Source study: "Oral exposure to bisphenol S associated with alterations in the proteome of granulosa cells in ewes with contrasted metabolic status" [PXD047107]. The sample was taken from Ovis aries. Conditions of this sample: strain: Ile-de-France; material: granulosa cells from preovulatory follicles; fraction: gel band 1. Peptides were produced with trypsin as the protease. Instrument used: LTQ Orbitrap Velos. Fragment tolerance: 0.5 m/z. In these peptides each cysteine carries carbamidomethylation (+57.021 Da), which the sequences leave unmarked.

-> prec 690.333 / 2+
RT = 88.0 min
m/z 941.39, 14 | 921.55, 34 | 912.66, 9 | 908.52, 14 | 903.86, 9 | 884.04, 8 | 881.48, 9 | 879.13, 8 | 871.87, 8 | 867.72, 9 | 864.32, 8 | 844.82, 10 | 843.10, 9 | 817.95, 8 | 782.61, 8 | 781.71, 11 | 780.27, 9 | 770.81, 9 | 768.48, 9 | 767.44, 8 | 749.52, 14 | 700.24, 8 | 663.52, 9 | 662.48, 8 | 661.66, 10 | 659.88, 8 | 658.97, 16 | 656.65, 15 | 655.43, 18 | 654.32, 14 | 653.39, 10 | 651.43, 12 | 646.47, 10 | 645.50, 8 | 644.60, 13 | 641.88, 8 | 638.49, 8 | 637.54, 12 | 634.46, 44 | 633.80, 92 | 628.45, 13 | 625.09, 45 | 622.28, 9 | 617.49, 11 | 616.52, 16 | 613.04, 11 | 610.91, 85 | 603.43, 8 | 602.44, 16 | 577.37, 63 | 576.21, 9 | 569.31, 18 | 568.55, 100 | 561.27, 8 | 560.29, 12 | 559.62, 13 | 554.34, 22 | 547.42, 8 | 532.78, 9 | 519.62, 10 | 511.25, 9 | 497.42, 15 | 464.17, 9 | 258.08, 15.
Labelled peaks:
258.08 → b(2)+
767.44 → y(6)+
780.27 → b(6)+
881.48 → y(7)+
908.52 → b(7)+
Suggested sequence: AWLQNEQLNLL plus a calcium ion in place of two protons (+37.947 Da), site not determined
Probability correct: 0.40